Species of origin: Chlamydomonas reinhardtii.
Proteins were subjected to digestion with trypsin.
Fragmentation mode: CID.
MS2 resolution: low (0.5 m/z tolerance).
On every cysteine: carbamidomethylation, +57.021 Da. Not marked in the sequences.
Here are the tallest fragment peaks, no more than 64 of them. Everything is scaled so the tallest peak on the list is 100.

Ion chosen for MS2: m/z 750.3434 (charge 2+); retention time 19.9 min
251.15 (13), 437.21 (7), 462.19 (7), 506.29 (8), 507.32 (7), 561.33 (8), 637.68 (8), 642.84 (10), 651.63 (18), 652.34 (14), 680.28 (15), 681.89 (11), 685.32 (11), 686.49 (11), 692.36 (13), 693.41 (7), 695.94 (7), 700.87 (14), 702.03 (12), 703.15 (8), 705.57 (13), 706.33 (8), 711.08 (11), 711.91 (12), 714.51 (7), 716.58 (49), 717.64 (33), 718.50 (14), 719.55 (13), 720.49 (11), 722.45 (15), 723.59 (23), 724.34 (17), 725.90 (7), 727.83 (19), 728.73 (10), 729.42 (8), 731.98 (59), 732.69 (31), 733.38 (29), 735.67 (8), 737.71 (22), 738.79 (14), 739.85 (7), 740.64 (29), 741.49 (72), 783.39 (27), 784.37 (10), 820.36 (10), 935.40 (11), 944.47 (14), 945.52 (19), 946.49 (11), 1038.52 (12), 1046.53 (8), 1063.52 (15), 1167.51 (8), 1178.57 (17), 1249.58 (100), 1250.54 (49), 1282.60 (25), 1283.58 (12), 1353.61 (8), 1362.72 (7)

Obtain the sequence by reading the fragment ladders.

Precursor (2+) at m/z 750.3434: neutral mass 1498.672 Da.

From a start of water plus a proton (19.018), the y ions read from the C-terminal end:
y ion 462.19: +443.17 = an open gap
y ion 561.33: +99.14 = V
y ion 692.36: +131.03 = M
y ion 820.36: +128.00 = K/Q
y ion 935.40: +115.04 = D
y ion 1063.52: +128.12 = K/Q
y ion 1178.57: +115.05 = D
y ion 1249.58: +71.01 = A
y ion 1362.72: +113.14 = L/I
Subtract the last y ion from the whole peptide (MH+): 136.96 = H

b fragments, read from the N-terminus, starting with one proton (1.007):
b2 251.15: +250.14 = a gap, perhaps H + L/I, or S + Y
b ion 437.21: +186.06 = a gap, perhaps W, or A + D, or E + G, or S + V
b ion 680.28: +243.07 = a gap, perhaps D + K/Q, or E + N, or G + W, or R + S
b ion 1038.52: +358.24 = an open gap
b ion 1167.51: +128.99 = E
b ion 1282.60: +115.09 = D
b ion 1353.61: +71.01 = A
Remainder from the last b ion to MH+ minus water: 128.06 = K/Q

The matched peptide reads HIADQDQMVEDAK and has a calculated mass of 1498.672 Da. Note that the steps do not separate L from I or K from Q.

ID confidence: almost certain
Assigned peaks: 251.15 -> b2+, 437.21 -> b4+, 462.19 -> y4+, 561.33 -> y5+, 652.34 -> a6+, 680.28 -> b6+, 681.89 -> y12++, 692.36 -> y6+, 693.41 -> y6+ iso1, 741.49 -> parent-H2O++, 820.36 -> y7+, 935.40 -> y8+, 1038.52 -> b9+, 1046.53 -> y9-NH3+, 1063.52 -> y9+, 1167.51 -> b10+, 1178.57 -> y10+, 1249.58 -> y11+, 1250.54 -> y11+ iso1, 1282.60 -> b11+, 1283.58 -> b11+ iso1, 1353.61 -> b12+, 1362.72 -> y12+